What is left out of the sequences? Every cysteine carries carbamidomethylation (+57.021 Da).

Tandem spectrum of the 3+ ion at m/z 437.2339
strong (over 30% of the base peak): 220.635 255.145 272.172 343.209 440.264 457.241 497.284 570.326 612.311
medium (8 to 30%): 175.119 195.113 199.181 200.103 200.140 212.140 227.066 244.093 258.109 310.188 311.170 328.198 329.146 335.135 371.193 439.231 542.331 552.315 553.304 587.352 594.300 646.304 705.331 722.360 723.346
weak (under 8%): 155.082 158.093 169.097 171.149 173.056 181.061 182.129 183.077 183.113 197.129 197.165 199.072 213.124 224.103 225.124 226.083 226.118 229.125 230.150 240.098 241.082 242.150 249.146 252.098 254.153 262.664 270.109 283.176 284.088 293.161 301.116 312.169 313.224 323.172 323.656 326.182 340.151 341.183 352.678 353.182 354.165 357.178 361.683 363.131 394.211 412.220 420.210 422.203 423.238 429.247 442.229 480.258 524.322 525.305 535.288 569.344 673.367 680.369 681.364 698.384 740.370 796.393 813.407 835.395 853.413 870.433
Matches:
* KAQELQDGPAPR (99%)
Mods: none
Calculated monoisotopic mass: 1308.6786 Da
Matched intensity: 79%
Cleavages seen: 10 of 11
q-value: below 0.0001
From protein: Small ribosomal subunit protein uS3 (rpsC, Q5LW56)
Location: 218-229
Organism: Ruegeria pomeroyi
Observed mass: 1308.680 Da
Ions assigned:
175.119	y1+
272.172	y2+
343.209	y3+
440.264	y4+
220.635	y4++
497.284	y5+
249.146	y5++
612.311	y6+
740.370	y7+
200.140	b2+
328.198	b3+
457.241	b4+
229.125	b4++
570.326	b5+
698.384	b6+
813.407	b7+
870.433	b8+
158.093	y1-NH3+
255.145	y2-NH3+
326.182	y3-NH3+
423.238	y4-NH3+
480.258	y5-NH3+
594.300	y6-H2O+
722.360	y7-H2O+
723.346	y7-NH3+
361.683	y7-H2O++
182.129	b2-H2O+
183.113	b2-NH3+
310.188	b3-H2O+
311.170	b3-NH3+
439.231	b4-H2O+
552.315	b5-H2O+
553.304	b5-NH3+
680.369	b6-H2O+
341.183	b6-NH3++
853.413	b8-NH3+
429.247	a4+
542.331	a5+
155.082	int GP
169.097	int PA
173.056	int DG
200.103	int AQ
226.118	int GPA
240.098	int QE-H2O
242.150	int LQ
244.093	int QD
258.109	int QE
270.109	int DGP
301.116	int QDG
323.172	int GPAP
329.146	int AQE
353.182	int QEL-H2O
357.178	int LQD
371.193	int QEL
442.229	int AQEL

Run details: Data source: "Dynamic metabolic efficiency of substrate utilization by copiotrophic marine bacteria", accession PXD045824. The study covers Alteromonas macleodii and Ruegeria pomeroyi DSS-3. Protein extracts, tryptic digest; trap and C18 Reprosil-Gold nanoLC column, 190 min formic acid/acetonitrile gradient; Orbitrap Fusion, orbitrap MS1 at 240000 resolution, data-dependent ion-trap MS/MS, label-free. Sample conditions: strain: DSS-3; material: cells; medium: acetate. The enzyme used for digestion was trypsin. Source instrument: Orbitrap Fusion.